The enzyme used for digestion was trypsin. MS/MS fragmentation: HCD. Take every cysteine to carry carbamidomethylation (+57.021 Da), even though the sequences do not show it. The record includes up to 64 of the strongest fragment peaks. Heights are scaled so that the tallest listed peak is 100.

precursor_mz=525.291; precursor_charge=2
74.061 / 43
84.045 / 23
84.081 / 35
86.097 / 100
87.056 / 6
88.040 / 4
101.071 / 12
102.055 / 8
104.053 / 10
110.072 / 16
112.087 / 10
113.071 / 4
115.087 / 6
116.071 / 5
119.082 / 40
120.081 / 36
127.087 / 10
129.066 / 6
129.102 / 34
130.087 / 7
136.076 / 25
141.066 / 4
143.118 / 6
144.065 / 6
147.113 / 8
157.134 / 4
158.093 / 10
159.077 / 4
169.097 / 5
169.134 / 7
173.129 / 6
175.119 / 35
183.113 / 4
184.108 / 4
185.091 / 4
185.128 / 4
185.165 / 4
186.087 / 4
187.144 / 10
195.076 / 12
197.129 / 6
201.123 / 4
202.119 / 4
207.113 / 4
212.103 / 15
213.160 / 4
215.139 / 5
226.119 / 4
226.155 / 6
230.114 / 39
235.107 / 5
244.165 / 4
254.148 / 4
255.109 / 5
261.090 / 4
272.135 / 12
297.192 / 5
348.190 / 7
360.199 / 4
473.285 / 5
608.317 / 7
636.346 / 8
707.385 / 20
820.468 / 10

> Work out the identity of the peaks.
175.119 y1 | 608.317 y5 | 707.385 y6 | 820.468 y7 | 230.114 b2 | 158.093 y1-NH3 | 272.135 y2-NH3 | 212.103 b2-H2O | 74.061 a1 | 202.119 a2 | 185.165 internal LV-CO | 213.160 internal LV | 84.045 imm Q-NH3 | 86.097 imm L/I | 87.056 imm N | 101.071 imm Q | 112.087 imm R-NH3 | 120.081 imm F

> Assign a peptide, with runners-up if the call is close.
TQLVATFNR [0.98]

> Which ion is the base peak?
The ion observed at m/z 86.097 is imm L/I. It represents the immonium ion of leucine or isoleucine.

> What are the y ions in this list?
y1, y5, y6 and y7.

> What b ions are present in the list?
b2.